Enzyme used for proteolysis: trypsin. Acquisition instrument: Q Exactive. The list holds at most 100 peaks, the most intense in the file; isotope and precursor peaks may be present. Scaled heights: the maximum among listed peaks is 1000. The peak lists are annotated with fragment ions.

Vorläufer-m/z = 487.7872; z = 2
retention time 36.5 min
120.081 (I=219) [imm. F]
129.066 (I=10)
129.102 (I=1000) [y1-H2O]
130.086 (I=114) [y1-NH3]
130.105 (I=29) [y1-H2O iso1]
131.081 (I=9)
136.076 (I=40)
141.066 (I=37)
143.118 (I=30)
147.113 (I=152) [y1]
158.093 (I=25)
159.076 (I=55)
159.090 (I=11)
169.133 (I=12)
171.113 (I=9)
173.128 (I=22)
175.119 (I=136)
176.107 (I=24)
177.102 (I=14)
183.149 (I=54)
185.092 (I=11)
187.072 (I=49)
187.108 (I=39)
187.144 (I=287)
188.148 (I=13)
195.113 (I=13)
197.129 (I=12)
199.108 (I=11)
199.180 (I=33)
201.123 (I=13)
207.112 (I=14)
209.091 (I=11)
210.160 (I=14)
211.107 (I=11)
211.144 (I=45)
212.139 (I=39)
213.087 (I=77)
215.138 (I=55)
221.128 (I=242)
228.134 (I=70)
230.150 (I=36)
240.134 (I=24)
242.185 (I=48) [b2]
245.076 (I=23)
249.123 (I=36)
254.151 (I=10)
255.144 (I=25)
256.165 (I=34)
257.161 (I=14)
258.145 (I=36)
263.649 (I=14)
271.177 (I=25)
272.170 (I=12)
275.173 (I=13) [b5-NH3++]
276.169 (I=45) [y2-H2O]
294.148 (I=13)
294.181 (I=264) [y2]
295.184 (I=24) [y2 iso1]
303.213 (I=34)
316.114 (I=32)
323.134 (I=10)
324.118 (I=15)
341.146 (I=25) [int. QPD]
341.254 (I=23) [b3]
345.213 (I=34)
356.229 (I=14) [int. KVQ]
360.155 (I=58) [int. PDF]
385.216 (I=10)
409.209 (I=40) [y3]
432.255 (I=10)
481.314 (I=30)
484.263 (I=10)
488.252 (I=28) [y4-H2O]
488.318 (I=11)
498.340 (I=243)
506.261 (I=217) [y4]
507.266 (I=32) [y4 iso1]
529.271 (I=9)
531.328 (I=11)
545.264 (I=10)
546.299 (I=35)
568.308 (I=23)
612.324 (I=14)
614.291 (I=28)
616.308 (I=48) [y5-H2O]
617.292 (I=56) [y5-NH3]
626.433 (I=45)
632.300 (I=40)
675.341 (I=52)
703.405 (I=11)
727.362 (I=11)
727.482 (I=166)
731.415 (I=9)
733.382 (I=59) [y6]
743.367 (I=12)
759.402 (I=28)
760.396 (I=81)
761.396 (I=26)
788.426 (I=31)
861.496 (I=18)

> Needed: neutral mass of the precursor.
That works out to 973.560 Da: (m/z − 1.00728) × 2.

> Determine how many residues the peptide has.
It contains 8 residues.

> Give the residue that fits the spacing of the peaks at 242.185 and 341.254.
The interval measures 99.069 and matches valine (V), residue mass 99.068.

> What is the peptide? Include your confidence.
IKVQPDFK, probability 0.99

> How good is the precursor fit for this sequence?
With a calculated m/z of 487.7871, the error comes to +0.2 ppm.

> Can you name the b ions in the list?
b2 and b3.

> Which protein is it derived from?
Lipoprotein (TDE_0754, Q73PP3), residues 138 to 145.